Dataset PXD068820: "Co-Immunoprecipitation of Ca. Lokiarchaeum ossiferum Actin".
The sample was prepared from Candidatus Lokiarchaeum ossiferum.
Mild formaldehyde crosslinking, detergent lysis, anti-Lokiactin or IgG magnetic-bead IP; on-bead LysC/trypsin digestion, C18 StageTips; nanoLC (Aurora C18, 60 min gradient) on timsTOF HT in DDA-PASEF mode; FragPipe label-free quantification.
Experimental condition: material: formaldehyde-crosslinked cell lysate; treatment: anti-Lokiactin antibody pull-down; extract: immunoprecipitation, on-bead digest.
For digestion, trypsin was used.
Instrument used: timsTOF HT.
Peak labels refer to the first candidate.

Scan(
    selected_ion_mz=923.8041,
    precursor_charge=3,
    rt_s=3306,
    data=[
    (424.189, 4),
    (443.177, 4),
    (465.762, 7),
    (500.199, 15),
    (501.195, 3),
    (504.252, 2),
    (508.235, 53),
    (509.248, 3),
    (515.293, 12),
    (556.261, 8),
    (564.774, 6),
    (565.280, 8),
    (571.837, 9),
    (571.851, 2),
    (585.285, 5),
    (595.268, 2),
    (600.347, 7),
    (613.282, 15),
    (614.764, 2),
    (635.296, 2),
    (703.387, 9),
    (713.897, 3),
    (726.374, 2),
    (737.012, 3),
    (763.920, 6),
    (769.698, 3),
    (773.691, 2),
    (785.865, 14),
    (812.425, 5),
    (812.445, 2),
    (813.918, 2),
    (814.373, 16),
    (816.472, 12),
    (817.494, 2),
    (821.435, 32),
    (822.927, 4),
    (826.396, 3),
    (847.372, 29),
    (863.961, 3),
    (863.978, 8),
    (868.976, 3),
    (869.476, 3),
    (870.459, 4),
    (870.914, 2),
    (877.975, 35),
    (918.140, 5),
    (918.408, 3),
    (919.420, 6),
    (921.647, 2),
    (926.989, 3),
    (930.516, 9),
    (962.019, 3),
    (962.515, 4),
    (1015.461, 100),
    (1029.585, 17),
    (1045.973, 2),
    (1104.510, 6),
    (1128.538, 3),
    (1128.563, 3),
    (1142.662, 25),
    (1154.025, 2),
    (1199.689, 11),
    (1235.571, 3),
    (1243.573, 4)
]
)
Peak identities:
  1015.461 y10
  508.235 y10(2+)
  877.975 b16(2+)
  821.435 b15(2+)
  847.372 y8
  1142.662 b10
  1029.585 b9
  814.373 y16(2+)
  613.282 y12-18(2+)
  785.865 y15(2+)
  816.472 b7
  515.293 b9(2+)
  1199.689 b11
  703.387 b6
  930.516 b8
  571.837 b10(2+)
  565.280 y11(2+) iso1
  556.261 y11-17(2+)
  600.347 b11(2+)
  465.762 b8(2+)
  763.920 b14(2+)
  564.774 y11(2+)
  812.425 b15-18(2+)
  424.189 y8(2+)
  962.515 b18(2+) iso1
  1243.573 y12
  443.177 internal PETD
  918.408 y9
  1128.538 y11
  869.476 b16-18(2+) iso1
  868.976 b16-18(2+)
  962.019 b18(2+)
  870.914 y17(2+)
  635.296 y6
  504.252 y5
Top candidate: RFTANIINVIGPETDIPAPDMNTGGR 99%
PTMs: none
Formula: C119H193N35O39S
Calculated mass: 2768.3916 Da
Precursor mass error: -0.4 ppm
Share of listed intensity explained: 82%
Bonds covered: 13 of 25
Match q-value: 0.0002
From protein: Glutamate dehydrogenase (NEF87_004432, A0ABY6HZ48)
Position in protein: 127-152
Taxon: Candidatus Lokiarchaeum
Measured neutral mass: 2768.390 Da